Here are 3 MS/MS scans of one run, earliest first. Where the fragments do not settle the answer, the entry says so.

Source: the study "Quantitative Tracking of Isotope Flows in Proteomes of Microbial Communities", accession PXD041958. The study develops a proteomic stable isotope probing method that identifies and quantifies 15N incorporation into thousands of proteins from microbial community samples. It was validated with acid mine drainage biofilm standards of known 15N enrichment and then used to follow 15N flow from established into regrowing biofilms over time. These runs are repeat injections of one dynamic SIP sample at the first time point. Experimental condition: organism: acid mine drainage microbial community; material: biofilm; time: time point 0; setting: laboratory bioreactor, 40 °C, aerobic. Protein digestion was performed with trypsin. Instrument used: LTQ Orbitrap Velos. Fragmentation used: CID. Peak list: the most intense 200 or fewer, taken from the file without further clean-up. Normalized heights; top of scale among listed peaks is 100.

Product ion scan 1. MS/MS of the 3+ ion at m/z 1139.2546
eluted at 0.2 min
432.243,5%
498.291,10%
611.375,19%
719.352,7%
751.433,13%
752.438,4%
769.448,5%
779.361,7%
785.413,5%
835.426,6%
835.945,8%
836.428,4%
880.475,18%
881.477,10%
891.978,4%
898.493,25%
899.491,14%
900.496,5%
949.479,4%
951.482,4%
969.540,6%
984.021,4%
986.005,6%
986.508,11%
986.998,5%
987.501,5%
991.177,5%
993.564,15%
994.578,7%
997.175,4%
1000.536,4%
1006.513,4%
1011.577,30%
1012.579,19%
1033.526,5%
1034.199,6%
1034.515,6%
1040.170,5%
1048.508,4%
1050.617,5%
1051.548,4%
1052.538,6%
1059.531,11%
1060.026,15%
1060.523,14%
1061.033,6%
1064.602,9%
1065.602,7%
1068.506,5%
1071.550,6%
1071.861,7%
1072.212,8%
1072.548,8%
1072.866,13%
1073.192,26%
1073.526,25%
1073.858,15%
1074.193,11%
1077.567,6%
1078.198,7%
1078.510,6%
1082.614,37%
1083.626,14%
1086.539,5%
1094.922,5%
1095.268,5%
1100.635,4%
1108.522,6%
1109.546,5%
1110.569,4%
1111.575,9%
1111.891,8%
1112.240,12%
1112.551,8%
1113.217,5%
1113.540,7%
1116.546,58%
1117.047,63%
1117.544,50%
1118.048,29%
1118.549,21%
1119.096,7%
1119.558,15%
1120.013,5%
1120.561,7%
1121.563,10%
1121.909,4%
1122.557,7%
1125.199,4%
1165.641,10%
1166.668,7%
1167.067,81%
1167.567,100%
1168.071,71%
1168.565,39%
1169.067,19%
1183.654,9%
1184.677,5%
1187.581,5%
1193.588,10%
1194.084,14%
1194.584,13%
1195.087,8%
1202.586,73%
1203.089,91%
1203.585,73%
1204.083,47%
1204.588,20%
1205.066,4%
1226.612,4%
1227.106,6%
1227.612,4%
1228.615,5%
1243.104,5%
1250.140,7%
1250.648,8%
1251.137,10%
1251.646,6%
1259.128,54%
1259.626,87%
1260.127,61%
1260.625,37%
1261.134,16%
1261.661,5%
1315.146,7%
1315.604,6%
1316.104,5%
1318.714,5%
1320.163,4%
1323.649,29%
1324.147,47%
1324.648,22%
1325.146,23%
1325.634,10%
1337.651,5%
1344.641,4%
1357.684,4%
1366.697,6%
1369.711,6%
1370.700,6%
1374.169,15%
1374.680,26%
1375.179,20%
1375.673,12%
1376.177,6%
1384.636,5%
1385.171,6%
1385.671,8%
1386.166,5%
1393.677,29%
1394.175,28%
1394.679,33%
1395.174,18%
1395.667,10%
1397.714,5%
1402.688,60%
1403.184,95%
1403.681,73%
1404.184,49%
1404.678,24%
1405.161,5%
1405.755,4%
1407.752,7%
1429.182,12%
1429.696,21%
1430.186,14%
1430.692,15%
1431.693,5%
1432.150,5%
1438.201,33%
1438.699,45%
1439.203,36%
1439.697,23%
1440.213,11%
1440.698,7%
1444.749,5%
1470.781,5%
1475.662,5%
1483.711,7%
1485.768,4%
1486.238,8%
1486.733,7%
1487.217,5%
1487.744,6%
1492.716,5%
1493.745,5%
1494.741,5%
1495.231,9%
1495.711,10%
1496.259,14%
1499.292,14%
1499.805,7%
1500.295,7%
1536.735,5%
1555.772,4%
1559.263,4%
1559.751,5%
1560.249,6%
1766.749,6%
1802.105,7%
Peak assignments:
* 432.243 = y4
* 611.375 = b6
* 751.433 = b8-H2O
* 752.438 = b8-H2O M+1
* 769.448 = b8
* 779.361 = y7
* 835.426 = y17++
* 880.475 = b9-H2O
* 881.477 = b9-H2O M+1
* 891.978 = y18++
* 898.493 = b9
* 899.491 = b9 M+1
* 900.496 = b9 M+2
* 949.479 = y9
* 986.005 = y20++
* 986.508 = y20++ M+1
* 993.564 = b10-H2O
* 1011.577 = b10
* 1012.579 = b10 M+1
* 1059.531 = y21++
* 1060.026 = y21++ M+1
* 1060.523 = y21++ M+2
* 1061.033 = y21++ M+3
* 1064.602 = b11-H2O
* 1065.602 = b11-H2O M+1
* 1068.506 = y10-H2O
* 1082.614 = b11
* 1083.626 = b11 M+1
* 1086.539 = y10
* 1116.546 = y22++
* 1117.047 = y22++ M+1
* 1117.544 = y22++ M+2
* 1118.048 = y22++ M+3
* 1165.641 = b12-H2O
* 1167.067 = y23++
* 1167.567 = y23++ M+1
* 1168.071 = y23++ M+2
* 1168.565 = y23++ M+3
* 1183.654 = b12
* 1187.581 = y11
* 1193.588 = y24-H2O++
* 1194.084 = y24-H2O++ M+1
* 1194.584 = y24-H2O++ M+2
* 1195.087 = y24-H2O++ M+3
* 1202.586 = y24++
* 1203.089 = y24++ M+1
* 1203.585 = y24++ M+2
* 1204.083 = y24++ M+3
* 1250.140 = y25-H2O++
* 1250.648 = y25-H2O++ M+1
* 1259.128 = y25++
* 1259.626 = y25++ M+1
* 1260.127 = y25++ M+2
* 1260.625 = y25++ M+3
* 1315.146 = y26-NH3++
* 1318.714 = b27++
* 1323.649 = y26++
* 1324.147 = y26++ M+1
* 1324.648 = y26++ M+2
* 1325.146 = y26++ M+3
* 1357.684 = y13
* 1374.169 = y27++
* 1374.680 = y27++ M+1
* 1375.179 = y27++ M+2
* 1375.673 = y27++ M+3
* 1393.677 = y28-H2O++
* 1394.175 = y28-H2O++ M+1
* 1394.679 = y28-H2O++ M+2
* 1395.174 = y28-H2O++ M+3
* 1402.688 = y28++
* 1403.184 = y28++ M+1
* 1403.681 = y28++ M+2
* 1404.184 = y28++ M+3
* 1429.182 = y29-H2O++
* 1429.696 = y29-H2O++ M+1
* 1430.186 = y29-H2O++ M+2
* 1430.692 = y29-H2O++ M+3
* 1438.201 = y29++
* 1438.699 = y29++ M+1
* 1439.203 = y29++ M+2
* 1439.697 = y29++ M+3
* 1444.749 = b14
* 1483.711 = b30-NH3++
* 1485.768 = y30-H2O++
* 1486.238 = y30-NH3++
* 1486.733 = y30-NH3++ M+1
* 1559.263 = y31++
Leading candidate: IALELAGTELATNM(ox)GMLGALAGLTHAVTMDGLDK isolated at M+1 - 0.75; or IALELAGTELATNMGM(ox)LGALAGLTHAVTMDGLDK isolated at M+1 - 0.10
The peaks do not settle the modification site.

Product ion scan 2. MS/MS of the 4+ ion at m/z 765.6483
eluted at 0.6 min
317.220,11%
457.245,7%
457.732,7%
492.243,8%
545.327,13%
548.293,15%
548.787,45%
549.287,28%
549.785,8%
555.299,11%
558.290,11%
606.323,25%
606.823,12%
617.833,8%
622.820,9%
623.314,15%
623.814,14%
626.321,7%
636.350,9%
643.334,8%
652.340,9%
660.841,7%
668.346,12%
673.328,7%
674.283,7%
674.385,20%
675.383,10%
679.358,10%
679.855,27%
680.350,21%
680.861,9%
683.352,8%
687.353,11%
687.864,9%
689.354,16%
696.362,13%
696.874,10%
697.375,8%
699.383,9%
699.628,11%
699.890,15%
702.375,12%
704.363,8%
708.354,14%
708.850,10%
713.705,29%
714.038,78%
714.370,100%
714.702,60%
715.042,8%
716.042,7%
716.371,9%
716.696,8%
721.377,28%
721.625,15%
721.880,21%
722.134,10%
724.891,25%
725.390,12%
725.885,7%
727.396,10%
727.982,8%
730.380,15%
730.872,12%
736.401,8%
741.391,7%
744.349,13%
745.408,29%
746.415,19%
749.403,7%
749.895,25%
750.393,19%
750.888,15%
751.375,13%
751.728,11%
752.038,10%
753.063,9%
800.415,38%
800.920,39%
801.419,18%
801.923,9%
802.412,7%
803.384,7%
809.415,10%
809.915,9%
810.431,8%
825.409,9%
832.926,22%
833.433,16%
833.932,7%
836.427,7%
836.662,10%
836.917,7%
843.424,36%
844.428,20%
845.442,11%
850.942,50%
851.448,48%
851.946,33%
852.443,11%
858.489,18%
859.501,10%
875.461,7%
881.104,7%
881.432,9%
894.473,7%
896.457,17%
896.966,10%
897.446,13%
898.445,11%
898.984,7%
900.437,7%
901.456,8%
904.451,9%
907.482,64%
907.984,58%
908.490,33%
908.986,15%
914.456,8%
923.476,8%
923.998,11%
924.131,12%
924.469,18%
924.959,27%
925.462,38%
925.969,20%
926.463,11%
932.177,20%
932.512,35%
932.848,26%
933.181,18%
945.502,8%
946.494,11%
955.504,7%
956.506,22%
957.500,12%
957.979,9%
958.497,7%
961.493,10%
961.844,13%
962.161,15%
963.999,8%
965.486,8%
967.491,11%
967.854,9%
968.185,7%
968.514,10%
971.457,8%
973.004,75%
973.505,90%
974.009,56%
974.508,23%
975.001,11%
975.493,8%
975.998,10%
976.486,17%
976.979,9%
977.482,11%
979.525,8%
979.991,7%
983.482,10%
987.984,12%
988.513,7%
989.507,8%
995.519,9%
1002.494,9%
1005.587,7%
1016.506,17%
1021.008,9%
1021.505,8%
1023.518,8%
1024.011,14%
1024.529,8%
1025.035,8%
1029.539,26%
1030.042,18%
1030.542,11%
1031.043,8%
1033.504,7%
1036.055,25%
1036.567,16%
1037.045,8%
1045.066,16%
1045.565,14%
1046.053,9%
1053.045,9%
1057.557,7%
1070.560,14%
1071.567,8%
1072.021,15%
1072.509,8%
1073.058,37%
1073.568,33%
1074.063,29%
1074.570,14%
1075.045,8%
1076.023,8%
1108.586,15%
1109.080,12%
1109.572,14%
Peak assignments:
* 457.245 = y12+++
* 727.396 = y6
* 744.349 = b8
* 749.895 = y13++
* 750.393 = y13++ M+1
* 800.415 = y14++
* 800.920 = y14++ M+1
* 801.419 = y14++ M+2
* 801.923 = y14++ M+3
* 825.409 = b9-H2O
* 843.424 = b9
* 844.428 = b9 M+1
* 850.942 = y15++
* 851.448 = y15++ M+1
* 851.946 = y15++ M+2
* 852.443 = y15++ M+3
* 907.482 = y16++
* 907.984 = y16++ M+1
* 908.490 = y16++ M+2
* 908.986 = y16++ M+3
* 914.456 = b10
* 955.504 = y8
* 956.506 = y8 M+1
* 963.999 = y17-H2O++
* 967.491 = y27+++
* 973.004 = y17++
* 973.505 = y17++ M+1
* 974.009 = y17++ M+2
* 974.508 = y17++ M+3
* 983.482 = b11-H2O
* 1029.539 = y18++
* 1030.042 = y18++ M+1
* 1030.542 = y18++ M+2
* 1031.043 = y18++ M+3
* 1073.058 = y19++
* 1073.568 = y19++ M+1
* 1074.063 = y19++ M+2
* 1074.570 = y19++ M+3
* 1108.586 = y20++
* 1109.080 = y20++ M+1
* 1109.572 = y20++ M+2
Leading candidate: SALQN(deam)AASVASLMLTTEVMIADIPEKEPK isolated at M+1 - 0.75; or SALQ(deam)NAASVASLMLTTEVMIADIPEKEPK isolated at M+1 - 0.15

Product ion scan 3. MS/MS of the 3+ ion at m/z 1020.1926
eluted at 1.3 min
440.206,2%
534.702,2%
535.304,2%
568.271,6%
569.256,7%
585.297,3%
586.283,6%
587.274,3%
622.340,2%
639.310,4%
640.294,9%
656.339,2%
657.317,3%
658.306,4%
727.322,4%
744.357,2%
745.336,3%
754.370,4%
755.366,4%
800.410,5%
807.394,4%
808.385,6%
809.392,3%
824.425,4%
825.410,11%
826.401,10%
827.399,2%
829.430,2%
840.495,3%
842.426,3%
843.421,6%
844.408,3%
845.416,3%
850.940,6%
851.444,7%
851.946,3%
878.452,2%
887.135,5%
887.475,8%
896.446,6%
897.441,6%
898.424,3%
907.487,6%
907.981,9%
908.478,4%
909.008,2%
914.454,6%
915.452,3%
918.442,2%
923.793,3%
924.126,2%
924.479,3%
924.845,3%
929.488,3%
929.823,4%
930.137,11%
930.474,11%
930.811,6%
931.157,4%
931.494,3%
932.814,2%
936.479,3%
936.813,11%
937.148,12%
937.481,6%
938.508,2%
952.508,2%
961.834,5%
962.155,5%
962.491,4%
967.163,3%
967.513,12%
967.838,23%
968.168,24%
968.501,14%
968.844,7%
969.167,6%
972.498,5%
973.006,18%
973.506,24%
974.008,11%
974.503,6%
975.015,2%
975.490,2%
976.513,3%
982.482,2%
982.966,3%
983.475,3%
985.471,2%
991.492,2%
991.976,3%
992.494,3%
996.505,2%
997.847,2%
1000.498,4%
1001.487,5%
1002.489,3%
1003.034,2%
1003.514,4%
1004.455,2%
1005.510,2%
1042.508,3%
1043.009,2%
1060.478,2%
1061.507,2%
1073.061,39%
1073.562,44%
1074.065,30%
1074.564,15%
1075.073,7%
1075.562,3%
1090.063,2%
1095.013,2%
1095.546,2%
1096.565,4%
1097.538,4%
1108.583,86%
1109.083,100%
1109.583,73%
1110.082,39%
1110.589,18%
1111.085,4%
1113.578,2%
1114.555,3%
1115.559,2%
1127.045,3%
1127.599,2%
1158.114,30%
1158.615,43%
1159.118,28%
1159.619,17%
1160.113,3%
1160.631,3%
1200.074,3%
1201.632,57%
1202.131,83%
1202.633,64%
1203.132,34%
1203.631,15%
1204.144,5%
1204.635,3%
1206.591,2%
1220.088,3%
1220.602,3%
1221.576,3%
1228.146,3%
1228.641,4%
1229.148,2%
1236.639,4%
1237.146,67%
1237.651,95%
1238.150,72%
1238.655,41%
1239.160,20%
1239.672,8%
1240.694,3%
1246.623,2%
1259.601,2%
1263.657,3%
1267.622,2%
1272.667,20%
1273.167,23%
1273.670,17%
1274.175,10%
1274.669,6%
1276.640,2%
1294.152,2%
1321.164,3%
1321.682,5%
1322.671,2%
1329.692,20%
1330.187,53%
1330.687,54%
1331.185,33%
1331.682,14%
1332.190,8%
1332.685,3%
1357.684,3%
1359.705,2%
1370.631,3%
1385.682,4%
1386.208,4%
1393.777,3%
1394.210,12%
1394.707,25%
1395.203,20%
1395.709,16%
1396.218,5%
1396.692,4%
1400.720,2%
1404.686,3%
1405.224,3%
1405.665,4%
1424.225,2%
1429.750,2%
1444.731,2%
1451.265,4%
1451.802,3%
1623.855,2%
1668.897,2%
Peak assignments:
* 568.271 = b6-H2O
* 569.256 = b6-NH3
* 586.283 = b6
* 639.310 = b7-H2O
* 640.294 = b7-NH3
* 657.317 = b7
* 727.322 = b8-NH3
* 744.357 = b8
* 800.410 = y14++
* 825.410 = b9-H2O
* 826.401 = b9-NH3
* 827.399 = b9-NH3 M+1
* 842.426 = y15-NH3++
* 843.421 = b9
* 850.940 = y15++
* 851.444 = y15++ M+1
* 851.946 = y15++ M+2
* 896.446 = b10-H2O
* 897.441 = b10-H2O M+1
* 907.487 = y16++
* 907.981 = y16++ M+1
* 908.478 = y16++ M+2
* 914.454 = b10
* 915.452 = b10 M+1
* 973.006 = y17++
* 973.506 = y17++ M+1
* 974.008 = y17++ M+2
* 974.503 = y17++ M+3
* 1001.487 = b11
* 1002.489 = b11 M+1
* 1073.061 = y19++
* 1073.562 = y19++ M+1
* 1074.065 = y19++ M+2
* 1074.564 = y19++ M+3
* 1096.565 = b12-H2O
* 1097.538 = b12-NH3
* 1108.583 = y20++
* 1109.083 = y20++ M+1
* 1109.583 = y20++ M+2
* 1110.082 = y20++ M+3
* 1158.114 = y21++
* 1158.615 = y21++ M+1
* 1159.118 = y21++ M+2
* 1159.619 = y21++ M+3
* 1201.632 = y22++
* 1202.131 = y22++ M+1
* 1202.633 = y22++ M+2
* 1203.132 = y22++ M+3
* 1228.146 = y23-H2O++
* 1228.641 = y23-H2O++ M+1
* 1229.148 = y23-H2O++ M+2
* 1237.146 = y23++
* 1237.651 = y23++ M+1
* 1238.150 = y23++ M+2
* 1238.655 = y23++ M+3
* 1263.657 = y24-H2O++
* 1272.667 = y24++
* 1273.167 = y24++ M+1
* 1273.670 = y24++ M+2
* 1274.175 = y24++ M+3
* 1321.164 = y25-NH3++
* 1329.692 = y25++
* 1330.187 = y25++ M+1
* 1330.687 = y25++ M+2
* 1331.185 = y25++ M+3
* 1385.682 = y26-NH3++
* 1394.210 = y26++
* 1394.707 = y26++ M+1
* 1395.203 = y26++ M+2
* 1395.709 = y26++ M+3
Leading candidate: SALQ(deam)NAASVASLMLTTEVMIADIPEKEPK - 0.75; or SALQN(deam)AASVASLMLTTEVMIADIPEKEPK - 0.20
The peaks do not settle the modification site.